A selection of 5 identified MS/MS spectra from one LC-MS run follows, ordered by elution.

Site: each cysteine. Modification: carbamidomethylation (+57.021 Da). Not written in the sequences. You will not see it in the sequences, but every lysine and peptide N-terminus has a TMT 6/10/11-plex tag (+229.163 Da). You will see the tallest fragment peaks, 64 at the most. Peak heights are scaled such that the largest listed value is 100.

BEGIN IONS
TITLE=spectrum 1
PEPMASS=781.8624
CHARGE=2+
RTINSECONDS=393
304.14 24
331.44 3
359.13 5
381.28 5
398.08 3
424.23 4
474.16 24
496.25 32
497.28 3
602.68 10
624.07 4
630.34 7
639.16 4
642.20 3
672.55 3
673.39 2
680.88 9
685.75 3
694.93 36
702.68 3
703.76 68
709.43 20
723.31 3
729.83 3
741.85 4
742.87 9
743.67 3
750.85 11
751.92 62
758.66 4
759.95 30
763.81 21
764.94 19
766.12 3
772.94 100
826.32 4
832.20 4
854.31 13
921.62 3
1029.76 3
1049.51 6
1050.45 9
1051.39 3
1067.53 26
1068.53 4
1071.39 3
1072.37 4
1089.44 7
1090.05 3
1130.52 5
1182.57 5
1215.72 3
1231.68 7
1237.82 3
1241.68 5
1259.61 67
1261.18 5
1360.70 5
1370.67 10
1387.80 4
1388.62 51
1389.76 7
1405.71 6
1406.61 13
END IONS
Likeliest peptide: EDQTEYLEER with a sodium ion in place of a proton (+21.982 Da); the site is not settled (confidence 0.90)
Annotated peaks: 304.14 -> y2, 709.43 -> y5, 1067.53 -> y8, 1182.57 -> y9, 381.28 -> b1, 496.25 -> b2, 854.31 -> b5, 1130.52 -> b7, 1259.61 -> b8, 1388.62 -> b9, 1049.51 -> y8-H2O, 1050.45 -> y8-NH3, 1241.68 -> b8-H2O, 1370.67 -> b9-H2O, 1231.68 -> a8, 1360.70 -> a9, 772.94 -> parent-H2O²⁺, 497.28 -> b2 iso1, 1051.39 -> y8-NH3 iso1, 1068.53 -> y8 iso1, 1389.76 -> b9 iso1

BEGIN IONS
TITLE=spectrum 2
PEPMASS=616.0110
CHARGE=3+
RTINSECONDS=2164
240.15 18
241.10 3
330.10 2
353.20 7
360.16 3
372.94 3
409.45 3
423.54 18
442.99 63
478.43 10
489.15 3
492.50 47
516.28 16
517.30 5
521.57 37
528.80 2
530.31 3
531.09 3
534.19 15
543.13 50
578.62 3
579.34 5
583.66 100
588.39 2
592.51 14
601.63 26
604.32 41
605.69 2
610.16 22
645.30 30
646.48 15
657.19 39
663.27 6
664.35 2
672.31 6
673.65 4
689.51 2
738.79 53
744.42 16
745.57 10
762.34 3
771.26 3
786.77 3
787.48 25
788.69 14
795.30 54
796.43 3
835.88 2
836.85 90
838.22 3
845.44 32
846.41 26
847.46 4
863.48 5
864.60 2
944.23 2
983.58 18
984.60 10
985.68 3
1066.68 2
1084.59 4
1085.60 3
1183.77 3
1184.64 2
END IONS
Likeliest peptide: LTVEDPVTVEYIT[-18.0106]R (confidence 0.85)
Annotated peaks: 534.19 -> y4, 663.27 -> y5, 762.34 -> y6, 863.48 -> y7, 530.31 -> y9²⁺, 672.31 -> b4, 787.48 -> b5, 442.99 -> b6²⁺, 983.58 -> b7, 492.50 -> b7²⁺, 1084.59 -> b8, 1183.77 -> b9, 592.51 -> b9²⁺, 657.19 -> b10²⁺, 738.79 -> b11²⁺, 795.30 -> b12²⁺, 836.85 -> b13²⁺, 240.15 -> y2-H2O, 353.20 -> y3-H2O, 516.28 -> y4-H2O, 744.42 -> y6-H2O, 423.54 -> y7-H2O²⁺ or y7-NH3²⁺, 543.13 -> b8²⁺ or b3, 610.16 -> parent-H2O³⁺, 664.35 -> y5 iso1, 745.57 -> y6-H2O iso1, 864.60 -> y7 iso1, 984.60 -> b7 iso1, 1085.60 -> b8 iso1, 1184.64 -> b9 iso1

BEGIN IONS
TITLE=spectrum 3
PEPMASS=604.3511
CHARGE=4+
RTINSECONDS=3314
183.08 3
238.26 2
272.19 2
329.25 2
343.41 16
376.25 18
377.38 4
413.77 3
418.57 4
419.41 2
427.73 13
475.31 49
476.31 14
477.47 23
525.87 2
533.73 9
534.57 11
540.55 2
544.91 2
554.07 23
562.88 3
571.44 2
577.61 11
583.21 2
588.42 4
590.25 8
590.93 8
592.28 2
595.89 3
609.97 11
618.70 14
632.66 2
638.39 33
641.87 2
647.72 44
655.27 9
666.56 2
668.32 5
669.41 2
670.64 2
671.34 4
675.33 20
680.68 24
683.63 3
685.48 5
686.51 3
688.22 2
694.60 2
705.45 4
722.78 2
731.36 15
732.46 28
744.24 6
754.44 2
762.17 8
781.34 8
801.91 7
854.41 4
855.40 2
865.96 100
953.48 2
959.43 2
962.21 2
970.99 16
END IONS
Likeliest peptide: VPAGNWVLIEGVDQPIVK and a sodium ion in place of a proton (+21.982 Da), position not fixed by the fragments (confidence 0.90)
Annotated peaks: 376.25 -> y1, 475.31 -> y2, 238.26 -> y2²⁺, 588.42 -> y3, 685.48 -> y4, 343.41 -> y4²⁺, 618.70 -> y9²⁺, 675.33 -> y10²⁺, 731.36 -> y11²⁺, 668.32 -> b5, 854.41 -> b6, 427.73 -> b6²⁺, 477.47 -> b7²⁺, 590.25 -> b9²⁺, 655.27 -> b10²⁺, 683.63 -> b11²⁺, 970.99 -> b16²⁺, 571.44 -> y3-NH3, 554.07 -> y8²⁺ or b4, 377.38 -> y1 iso1, 476.31 -> y2 iso1, 669.41 -> b5 iso1, 686.51 -> y4 iso1, 855.40 -> b6 iso1

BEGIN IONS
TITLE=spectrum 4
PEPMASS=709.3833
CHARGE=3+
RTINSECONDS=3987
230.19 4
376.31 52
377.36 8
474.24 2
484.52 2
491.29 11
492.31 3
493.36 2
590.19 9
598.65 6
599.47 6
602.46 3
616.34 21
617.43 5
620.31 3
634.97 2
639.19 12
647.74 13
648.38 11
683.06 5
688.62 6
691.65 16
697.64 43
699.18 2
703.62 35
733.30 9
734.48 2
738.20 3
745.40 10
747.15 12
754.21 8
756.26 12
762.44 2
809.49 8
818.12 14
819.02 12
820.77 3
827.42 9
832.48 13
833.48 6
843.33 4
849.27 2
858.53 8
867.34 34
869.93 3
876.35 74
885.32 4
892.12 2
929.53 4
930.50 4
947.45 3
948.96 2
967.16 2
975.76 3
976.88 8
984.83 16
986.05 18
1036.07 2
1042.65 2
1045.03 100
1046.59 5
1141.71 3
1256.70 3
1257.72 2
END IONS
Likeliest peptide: SLADELALVDVLEDK and a calcium ion in place of two protons (+37.947 Da), position not fixed by the fragments (confidence 0.90)
Annotated peaks: 376.31 -> y1, 491.29 -> y2, 620.31 -> y3, 733.30 -> y4, 832.48 -> y5, 599.47 -> y8²⁺, 634.97 -> y9²⁺, 691.65 -> y10²⁺, 756.26 -> y11²⁺, 616.34 -> b4, 745.40 -> b5, 858.53 -> b6, 929.53 -> b7, 1042.65 -> b8, 1141.71 -> b9, 647.74 -> b10²⁺, 697.64 -> b11²⁺, 876.35 -> b14²⁺, 474.24 -> y2-NH3, 809.49 -> b13-H2O²⁺, 703.62 -> parent-H2O³⁺, 377.36 -> y1 iso1, 492.31 -> y2 iso1, 617.43 -> b4 iso1, 734.48 -> y4 iso1, 833.48 -> y5 iso1

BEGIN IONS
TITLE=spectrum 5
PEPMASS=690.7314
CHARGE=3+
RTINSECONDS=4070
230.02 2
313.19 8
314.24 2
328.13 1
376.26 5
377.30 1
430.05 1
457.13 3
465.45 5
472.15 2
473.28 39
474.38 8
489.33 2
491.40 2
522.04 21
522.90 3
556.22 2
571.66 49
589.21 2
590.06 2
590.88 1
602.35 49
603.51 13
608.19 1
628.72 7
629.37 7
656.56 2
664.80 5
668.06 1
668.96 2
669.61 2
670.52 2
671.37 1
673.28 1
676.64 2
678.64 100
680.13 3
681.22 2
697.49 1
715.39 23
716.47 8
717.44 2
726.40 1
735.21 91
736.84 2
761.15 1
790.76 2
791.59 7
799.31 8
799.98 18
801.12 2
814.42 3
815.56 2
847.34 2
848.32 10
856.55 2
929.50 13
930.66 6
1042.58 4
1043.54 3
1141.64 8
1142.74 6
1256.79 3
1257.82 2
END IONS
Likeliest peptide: SLADELALVDVLED[-18.0106]K (confidence 0.85)
Annotated peaks: 376.26 -> y1, 473.28 -> y2, 602.35 -> y3, 715.39 -> y4, 814.42 -> y5, 1042.58 -> b8, 522.04 -> b8²⁺, 1256.79 -> b10, 678.64 -> b11²⁺, 735.21 -> b12²⁺, 799.31 -> b13²⁺, 848.32 -> b14²⁺, 571.66 -> y8²⁺ or b9²⁺, 929.50 -> y6 or b7, 1141.64 -> y8 or b9, 377.30 -> y1 iso1, 474.38 -> y2 iso1, 603.51 -> y3 iso1, 716.47 -> y4 iso1, 815.56 -> y5 iso1, 1257.82 -> b10 iso1

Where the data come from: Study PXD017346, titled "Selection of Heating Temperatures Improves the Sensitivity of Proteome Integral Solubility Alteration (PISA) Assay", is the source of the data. The biological material was derived from Homo sapiens. The study evaluates how the choice of heating temperatures affects the sensitivity of the proteome integral solubility alteration (PISA) thermal shift assay. Human cell line lysate was treated with a ligand (here 10 mM NAD) or control, heated at selected temperatures (52 and 54 °C), and the soluble fractions were compared by TMT-based quantitative proteomics. The sample: material: cell line lysate. Proteins were cut into peptides with trypsin. MS/MS on Orbitrap Fusion, fragmentation by CID. Fragments were measured at unit resolution, so match them within 0.5 m/z.